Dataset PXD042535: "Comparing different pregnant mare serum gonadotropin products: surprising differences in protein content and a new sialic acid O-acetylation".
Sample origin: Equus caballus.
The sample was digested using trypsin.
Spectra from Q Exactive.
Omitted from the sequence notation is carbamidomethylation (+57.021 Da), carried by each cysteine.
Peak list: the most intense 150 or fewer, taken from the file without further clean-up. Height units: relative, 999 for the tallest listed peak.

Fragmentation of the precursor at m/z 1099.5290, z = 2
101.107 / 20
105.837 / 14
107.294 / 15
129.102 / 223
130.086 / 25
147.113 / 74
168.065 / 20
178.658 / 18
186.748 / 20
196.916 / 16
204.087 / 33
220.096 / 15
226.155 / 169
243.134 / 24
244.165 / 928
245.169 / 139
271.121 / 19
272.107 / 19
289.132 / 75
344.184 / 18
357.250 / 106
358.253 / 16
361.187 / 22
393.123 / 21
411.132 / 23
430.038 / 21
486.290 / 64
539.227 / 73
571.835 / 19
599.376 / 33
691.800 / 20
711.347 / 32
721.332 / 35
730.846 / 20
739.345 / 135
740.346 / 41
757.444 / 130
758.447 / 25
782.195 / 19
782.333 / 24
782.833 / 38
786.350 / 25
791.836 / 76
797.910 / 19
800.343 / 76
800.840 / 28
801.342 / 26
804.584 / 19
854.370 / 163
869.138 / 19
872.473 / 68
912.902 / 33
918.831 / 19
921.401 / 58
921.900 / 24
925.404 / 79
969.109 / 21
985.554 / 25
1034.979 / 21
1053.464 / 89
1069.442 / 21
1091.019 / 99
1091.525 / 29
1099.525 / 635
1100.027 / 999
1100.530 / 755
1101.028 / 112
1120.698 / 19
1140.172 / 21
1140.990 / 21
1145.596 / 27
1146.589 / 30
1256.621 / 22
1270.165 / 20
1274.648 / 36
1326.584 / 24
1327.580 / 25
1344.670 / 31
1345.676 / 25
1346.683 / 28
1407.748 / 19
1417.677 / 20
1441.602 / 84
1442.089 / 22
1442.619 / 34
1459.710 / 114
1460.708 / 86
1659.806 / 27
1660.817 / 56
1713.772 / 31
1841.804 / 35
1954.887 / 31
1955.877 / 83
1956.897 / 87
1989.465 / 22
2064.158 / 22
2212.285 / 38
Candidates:
- KCSYTVDAQCIDGTIEIPK - 99%
Monoisotopic mass: 2197.0395 Da
Bonds covered: 14 of 18
Species: Equus caballus
Order taken from the database: K1-C2, S3-Y4, T5-V6, G13-T14
Fragment assignments: 101.107 [a1]; 129.102 [y1-H2O]; 130.086 [y1-NH3]; 147.113 [y1]; 226.155 [y2-H2O]; 243.134 [int(IE)]; 244.165 [y2]; 245.169 [y2 M+1]; 271.121 [b2-H2O]; 272.107 [b2-NH3]; 289.132 [b2]; 357.250 [y3]; 358.253 [y3 M+1]; 393.123 [int(CSY-H2O)]; 411.132 [int(CSY)]; 486.290 [y4]; 539.227 [b4]; 599.376 [y5]; 711.347 [a6]; 721.332 [b6-H2O]; 739.345 [b6]; 740.346 [b6 M+1]; 757.444 [y7]; 758.447 [y7 M+1]; 791.836 [b14-NH3++]; 800.343 [b14++]; 800.840 [b14++ M+1]; 801.342 [b14++ M+2]; 854.370 [b7]; 872.473 [y8]; 921.401 [b16++]; 921.900 [b16++ M+1]; 925.404 [b8]; 985.554 [y9]; 1053.464 [b9]; 1091.019 [p-NH3++]; 1091.525 [p-NH3++ M+1]; 1099.525 [p++]; 1100.027 [p++ M+1]; 1100.530 [p++ M+2]; 1101.028 [p++ M+3]; 1145.596 [y10]; 1256.621 [y11-NH3]; 1326.584 [b11]; 1327.580 [b11 M+1]; 1344.670 [y12]; 1345.676 [y12 M+1]; 1346.683 [y12 M+2]; 1441.602 [b12]; 1459.710 [y13]; 1460.708 [y13 M+1]; 1659.806 [y15]; 1841.804 [b16]; 1954.887 [b17]